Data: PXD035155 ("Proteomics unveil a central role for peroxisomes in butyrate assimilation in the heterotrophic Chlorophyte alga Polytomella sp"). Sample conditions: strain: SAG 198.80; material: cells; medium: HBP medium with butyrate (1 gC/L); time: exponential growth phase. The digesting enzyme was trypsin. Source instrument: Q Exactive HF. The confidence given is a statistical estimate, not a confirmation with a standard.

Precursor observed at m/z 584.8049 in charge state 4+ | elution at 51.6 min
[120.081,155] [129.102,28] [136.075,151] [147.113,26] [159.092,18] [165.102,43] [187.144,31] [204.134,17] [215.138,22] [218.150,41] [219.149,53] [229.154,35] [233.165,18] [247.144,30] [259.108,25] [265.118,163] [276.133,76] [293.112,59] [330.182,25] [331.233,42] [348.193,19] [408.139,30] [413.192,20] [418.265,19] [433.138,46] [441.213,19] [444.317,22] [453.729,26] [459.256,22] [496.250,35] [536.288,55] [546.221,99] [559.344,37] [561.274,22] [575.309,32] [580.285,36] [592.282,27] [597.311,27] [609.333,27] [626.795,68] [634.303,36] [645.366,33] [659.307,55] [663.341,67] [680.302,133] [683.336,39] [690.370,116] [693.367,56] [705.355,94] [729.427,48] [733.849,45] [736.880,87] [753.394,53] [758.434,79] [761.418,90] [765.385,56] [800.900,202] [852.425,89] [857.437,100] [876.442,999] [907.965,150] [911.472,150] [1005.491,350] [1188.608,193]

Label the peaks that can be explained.
147.113 -> y1 | 218.150 -> y2 | 331.233 -> y3 | 418.265 -> y4 | 753.394 -> y7 | 1188.608 -> y11 | 663.341 -> y12++ | 736.880 -> y13++ | 765.385 -> y14++ | 800.900 -> y15++ | 857.437 -> y16++ | 907.965 -> y17++ | 276.133 -> b2 | 129.102 -> y1-H2O | 259.108 -> b2-NH3 | 330.182 -> int. FVT-H2O | 348.193 -> int. FVT | 413.192 -> int. AGFH | 120.081 -> immonium F

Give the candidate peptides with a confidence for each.
FQFVTLAGFHALNHGMFSLAK
How sure: almost certain